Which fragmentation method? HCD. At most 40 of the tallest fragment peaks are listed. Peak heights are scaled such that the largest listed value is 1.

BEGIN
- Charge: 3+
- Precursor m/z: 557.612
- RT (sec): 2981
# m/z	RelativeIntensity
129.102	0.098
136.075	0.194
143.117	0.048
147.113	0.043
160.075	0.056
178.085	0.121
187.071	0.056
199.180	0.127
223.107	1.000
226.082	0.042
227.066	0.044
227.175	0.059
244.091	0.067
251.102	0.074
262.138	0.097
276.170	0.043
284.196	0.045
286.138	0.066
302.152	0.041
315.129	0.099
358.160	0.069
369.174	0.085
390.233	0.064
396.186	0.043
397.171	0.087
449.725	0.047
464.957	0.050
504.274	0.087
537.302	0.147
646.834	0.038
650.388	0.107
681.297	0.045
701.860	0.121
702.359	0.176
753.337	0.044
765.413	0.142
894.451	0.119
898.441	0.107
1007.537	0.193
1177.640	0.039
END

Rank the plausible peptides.
SYQDAVLEDIFKKN[Deamidated]
Reliability: confident

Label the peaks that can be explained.
262.138: y2+ +KN[Deamidated] | 390.233: y3+ +K | 537.302: y4+ +F | 650.388: y5+ +I | 765.413: y6+ +D | 894.451: y7+ +E | 1007.537: y8+ +L | 504.274: y8++ | 1177.640: y10+ +AV | 646.834: y11++ +D | 251.102: b2+ +SY | 701.860: y12-H2O++ | 702.359: y12-NH3++ | 223.107: a2+ | 187.071: int DA | 244.091: int QD | 276.170: int FK | 284.196: int AVL | 286.138: int DAV | 315.129: int QDA | 358.160: int LED | 136.075: immonium Y

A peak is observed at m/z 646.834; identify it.
For m/z 646.834, the assignment is y11++: the last 11 residues (DAVLEDIFKKN), charge 2+.

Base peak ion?
Ion a2+ is the peak at m/z 223.107: the first 2 residues (SY), charge 1+, minus CO.